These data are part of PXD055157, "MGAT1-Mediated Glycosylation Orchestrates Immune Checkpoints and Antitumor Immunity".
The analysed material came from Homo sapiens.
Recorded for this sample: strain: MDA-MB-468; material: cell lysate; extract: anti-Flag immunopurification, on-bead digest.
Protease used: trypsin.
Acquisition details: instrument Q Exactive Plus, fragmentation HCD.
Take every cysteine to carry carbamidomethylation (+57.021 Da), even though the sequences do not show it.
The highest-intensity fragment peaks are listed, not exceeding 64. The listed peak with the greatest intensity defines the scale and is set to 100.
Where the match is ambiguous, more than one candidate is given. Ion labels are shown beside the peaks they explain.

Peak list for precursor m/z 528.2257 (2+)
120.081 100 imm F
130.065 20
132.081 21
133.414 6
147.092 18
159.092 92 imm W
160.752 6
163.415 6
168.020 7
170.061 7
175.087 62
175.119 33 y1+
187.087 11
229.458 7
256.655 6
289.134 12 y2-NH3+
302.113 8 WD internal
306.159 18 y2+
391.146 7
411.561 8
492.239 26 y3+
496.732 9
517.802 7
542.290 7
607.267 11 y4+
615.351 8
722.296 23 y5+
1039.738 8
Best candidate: FWDDWMR (99%)
PTMs: none
Chemical formula: C50H62N12O12S
Calculated mass: 1054.4331 Da
Error: +3.6 ppm
Share of listed intensity explained: 58%
Cleavages seen: 5 of 6
From protein: Alpha-1,3-mannosyl-glycoprotein 2-beta-N-acetylglucosaminyltransferase (MGAT1, P26572)
Residues: 287-293
Taxon: Homo sapiens
Observed mass: 1054.437 Da
Termini: one end was not made by the enzyme